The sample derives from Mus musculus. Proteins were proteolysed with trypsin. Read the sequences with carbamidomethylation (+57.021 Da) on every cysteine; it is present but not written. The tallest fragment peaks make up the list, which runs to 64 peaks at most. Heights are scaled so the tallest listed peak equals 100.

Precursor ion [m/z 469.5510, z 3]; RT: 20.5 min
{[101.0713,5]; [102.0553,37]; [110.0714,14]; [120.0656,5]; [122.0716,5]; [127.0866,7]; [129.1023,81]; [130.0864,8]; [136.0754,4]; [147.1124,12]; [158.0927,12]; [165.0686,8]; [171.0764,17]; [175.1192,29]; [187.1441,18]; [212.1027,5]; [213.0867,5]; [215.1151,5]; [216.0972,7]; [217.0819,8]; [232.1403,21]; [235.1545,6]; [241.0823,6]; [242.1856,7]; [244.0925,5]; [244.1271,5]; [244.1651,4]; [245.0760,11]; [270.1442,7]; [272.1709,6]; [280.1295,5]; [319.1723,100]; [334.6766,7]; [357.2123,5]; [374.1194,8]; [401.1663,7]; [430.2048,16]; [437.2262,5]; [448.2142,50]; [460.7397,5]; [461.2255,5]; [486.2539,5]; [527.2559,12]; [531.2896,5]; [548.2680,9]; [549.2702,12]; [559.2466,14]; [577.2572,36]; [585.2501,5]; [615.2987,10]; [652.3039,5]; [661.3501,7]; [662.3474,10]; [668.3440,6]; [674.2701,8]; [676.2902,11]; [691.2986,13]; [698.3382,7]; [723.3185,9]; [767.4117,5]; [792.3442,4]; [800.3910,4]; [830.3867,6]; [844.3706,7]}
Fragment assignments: y(1) = 175.1192, y(2) = 232.1403, y(3) = 319.1723, y(4) = 448.2142, y(5) = 577.2572, y(6) = 691.2986, y(7) = 792.3442, b(2) = 242.1856, b(3) = 357.2123, b(4) = 486.2539, b(5) = 615.2987, b(7) = 830.3867, y(1)-NH3 = 158.0927, y(2)-NH3 = 215.1151, y(4)-H2O = 430.2048, y(4)-NH3++ = 216.0972, y(5)-H2O = 559.2466, y(5)-H2O++ = 280.1295, y(6)-NH3 = 674.2701, b(6)-H2O = 698.3382, int. ES = 217.0819, int. NE = 244.0925, int. KD = 244.1271, int. DE = 245.0760, int. DEE = 374.1194, imm(E) = 102.0553
Sequence: LKDEETNEESGR
Probability: 98%
PTMs: none
Formula: C55H91N17O26
Calculated monoisotopic mass: 1405.6321 Da
Error: -0.7 ppm
Share of listed intensity explained: 55%
Bond coverage: 10 of 11
Taxon: Mus musculus
Residues the ladder does not order: L1-K2